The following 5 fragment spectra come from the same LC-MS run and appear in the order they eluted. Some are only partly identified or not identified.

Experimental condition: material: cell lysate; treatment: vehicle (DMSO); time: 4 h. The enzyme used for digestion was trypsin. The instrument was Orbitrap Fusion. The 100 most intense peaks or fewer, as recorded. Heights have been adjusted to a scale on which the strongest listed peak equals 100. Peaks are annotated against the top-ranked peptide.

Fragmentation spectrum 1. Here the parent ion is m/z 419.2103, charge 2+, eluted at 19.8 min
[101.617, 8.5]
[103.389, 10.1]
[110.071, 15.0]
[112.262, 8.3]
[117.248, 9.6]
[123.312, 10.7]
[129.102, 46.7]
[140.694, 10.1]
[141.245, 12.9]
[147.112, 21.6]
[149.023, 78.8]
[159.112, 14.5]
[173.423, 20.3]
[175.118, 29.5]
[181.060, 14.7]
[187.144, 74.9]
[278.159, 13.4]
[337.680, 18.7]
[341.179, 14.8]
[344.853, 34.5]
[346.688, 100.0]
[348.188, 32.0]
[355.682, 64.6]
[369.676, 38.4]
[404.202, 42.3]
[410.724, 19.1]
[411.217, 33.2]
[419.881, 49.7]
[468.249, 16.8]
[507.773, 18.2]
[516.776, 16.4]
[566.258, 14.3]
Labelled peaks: nothing assigned
Shortlist: none found
Measured neutral mass: 836.406 Da

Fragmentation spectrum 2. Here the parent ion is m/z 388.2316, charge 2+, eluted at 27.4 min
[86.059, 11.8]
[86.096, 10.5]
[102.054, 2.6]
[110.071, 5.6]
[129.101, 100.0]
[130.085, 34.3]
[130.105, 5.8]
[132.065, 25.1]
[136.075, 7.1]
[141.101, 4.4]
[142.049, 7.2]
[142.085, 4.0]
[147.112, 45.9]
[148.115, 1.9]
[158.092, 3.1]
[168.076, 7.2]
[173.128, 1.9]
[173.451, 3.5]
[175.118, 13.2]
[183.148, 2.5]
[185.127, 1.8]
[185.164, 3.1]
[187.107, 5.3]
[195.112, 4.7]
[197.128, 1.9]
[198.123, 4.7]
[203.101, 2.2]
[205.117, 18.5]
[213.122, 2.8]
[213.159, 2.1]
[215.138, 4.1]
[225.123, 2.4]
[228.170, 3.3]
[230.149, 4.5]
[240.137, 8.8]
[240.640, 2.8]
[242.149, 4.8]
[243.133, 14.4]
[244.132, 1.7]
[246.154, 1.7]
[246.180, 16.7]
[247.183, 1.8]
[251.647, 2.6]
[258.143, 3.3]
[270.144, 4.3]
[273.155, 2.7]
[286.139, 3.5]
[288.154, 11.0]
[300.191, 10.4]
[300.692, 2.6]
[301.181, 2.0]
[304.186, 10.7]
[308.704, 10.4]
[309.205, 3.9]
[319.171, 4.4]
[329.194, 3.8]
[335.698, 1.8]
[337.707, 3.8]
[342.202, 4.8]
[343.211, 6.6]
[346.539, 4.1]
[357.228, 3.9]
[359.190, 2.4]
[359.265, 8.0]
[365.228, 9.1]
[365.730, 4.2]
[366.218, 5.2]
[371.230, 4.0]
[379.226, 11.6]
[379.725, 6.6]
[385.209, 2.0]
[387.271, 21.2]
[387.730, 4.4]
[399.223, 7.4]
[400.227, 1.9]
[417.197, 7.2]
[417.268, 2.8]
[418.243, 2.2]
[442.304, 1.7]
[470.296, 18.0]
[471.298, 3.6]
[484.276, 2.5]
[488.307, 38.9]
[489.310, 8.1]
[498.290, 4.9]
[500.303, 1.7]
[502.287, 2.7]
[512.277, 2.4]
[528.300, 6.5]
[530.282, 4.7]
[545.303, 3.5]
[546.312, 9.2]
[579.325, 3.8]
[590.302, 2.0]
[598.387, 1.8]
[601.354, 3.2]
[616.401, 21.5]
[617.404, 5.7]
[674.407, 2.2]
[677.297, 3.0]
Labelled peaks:
y1 +K: 147.112
y2 +V: 246.180
y3 +L: 359.265
y6 +ISD: 674.407
y6^2: 337.707
b2 +TI: 215.138
b4 +SD: 417.197
b5 +L: 530.282
y1-18: 129.101
y1-17: 130.085
y2-18: 228.170
y6-17^2: 329.194
b2-18: 197.128
a5: 502.287
precursor-18^2: 379.226
imm L/I: 86.096
y1-18 isotope: 130.105
y1 isotope: 148.115
y2 isotope: 247.183
precursor-18^2 isotope: 379.725
Shortlist:
  TISDLVK	low
Measured neutral mass: 774.449 Da

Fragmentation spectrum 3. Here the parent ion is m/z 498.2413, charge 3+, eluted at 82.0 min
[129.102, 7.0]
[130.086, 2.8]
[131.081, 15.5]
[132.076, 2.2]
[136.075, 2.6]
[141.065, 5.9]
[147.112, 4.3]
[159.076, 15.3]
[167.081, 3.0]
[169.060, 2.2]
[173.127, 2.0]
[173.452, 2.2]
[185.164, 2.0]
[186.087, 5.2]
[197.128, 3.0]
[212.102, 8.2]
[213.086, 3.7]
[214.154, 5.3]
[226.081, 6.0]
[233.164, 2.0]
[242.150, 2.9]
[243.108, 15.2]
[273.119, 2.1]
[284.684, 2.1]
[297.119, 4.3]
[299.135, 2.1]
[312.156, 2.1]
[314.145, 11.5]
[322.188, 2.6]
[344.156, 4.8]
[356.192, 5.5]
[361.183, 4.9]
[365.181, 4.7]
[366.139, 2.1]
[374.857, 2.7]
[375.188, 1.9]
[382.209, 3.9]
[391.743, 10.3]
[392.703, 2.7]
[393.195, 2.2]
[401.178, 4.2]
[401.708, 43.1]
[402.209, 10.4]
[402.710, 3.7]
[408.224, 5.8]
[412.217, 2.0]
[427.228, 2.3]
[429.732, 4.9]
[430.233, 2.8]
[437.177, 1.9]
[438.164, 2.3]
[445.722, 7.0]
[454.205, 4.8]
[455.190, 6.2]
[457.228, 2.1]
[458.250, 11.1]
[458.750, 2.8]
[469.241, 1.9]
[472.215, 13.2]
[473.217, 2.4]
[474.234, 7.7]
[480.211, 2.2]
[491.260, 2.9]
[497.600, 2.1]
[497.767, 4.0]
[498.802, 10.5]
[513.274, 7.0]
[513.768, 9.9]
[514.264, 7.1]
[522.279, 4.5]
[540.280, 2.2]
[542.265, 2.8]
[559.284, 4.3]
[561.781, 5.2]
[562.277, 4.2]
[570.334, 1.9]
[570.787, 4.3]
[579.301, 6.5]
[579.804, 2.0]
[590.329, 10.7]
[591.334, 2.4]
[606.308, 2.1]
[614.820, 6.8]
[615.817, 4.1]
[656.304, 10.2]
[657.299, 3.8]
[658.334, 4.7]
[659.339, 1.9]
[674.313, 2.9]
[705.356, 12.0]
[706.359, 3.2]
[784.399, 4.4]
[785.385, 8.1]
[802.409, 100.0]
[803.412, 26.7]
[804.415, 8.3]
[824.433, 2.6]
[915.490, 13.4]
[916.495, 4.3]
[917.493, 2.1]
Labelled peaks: nothing assigned
Shortlist: no confident match
Measured neutral mass: 1491.702 Da

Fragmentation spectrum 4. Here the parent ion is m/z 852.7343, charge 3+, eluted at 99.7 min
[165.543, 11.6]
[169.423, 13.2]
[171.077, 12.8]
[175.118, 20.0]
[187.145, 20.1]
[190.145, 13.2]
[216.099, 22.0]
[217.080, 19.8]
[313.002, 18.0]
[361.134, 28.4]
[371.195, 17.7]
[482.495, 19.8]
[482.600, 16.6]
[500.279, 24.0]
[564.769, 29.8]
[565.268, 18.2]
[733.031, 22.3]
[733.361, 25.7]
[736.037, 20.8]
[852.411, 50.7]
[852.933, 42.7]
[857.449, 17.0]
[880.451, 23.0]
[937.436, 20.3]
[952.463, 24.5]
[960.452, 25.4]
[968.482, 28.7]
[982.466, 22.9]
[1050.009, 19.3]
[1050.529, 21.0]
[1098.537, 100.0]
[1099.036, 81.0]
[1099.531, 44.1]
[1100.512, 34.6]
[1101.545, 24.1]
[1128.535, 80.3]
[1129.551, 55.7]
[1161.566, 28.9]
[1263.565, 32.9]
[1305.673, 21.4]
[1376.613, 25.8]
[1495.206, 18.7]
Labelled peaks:
y1 +R: 175.118
y4 +PLD: 500.279
y8: 960.452
y10 +PA: 1128.535
y10^2: 564.769
y17^2: 968.482
y18^2 +Y: 1050.009
y19^2 +P: 1098.537
b4: 361.134
y10^2 isotope: 565.268
y19^2 isotope: 1099.036
y19^2 2nd isotope: 1099.531
Shortlist:
  SGDTPYYTNSTKLPADC[+58.0055]ALPLDR	high
Source protein: Uncharacterized protein (CLOSTASPAR_06018, C0D9R8) | Position in protein: 146-168 | Measured neutral mass: 2555.181 Da

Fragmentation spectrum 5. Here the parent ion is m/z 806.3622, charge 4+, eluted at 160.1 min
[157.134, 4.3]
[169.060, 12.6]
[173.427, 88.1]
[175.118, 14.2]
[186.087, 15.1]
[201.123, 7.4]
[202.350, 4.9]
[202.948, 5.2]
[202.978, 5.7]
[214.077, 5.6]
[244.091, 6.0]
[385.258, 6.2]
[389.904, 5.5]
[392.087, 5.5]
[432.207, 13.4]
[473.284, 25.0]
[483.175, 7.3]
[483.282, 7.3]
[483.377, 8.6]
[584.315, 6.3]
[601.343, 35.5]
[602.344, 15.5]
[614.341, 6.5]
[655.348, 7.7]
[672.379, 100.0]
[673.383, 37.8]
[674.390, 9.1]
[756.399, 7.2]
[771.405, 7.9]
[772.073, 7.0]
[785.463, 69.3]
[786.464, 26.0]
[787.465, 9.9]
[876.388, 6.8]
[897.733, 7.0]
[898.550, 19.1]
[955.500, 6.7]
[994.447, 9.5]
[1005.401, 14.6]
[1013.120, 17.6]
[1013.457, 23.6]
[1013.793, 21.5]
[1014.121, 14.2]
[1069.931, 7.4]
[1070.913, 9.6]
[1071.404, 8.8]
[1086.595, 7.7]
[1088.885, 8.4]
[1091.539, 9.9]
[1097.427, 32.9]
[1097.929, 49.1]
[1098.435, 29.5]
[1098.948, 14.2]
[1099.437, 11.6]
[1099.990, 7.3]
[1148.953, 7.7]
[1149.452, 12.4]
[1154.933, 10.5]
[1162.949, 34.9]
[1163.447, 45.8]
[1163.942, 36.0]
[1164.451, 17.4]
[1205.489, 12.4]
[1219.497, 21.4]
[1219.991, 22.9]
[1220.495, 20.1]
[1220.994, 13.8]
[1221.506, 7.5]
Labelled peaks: nothing assigned
Shortlist: unassigned
Measured neutral mass: 3221.420 Da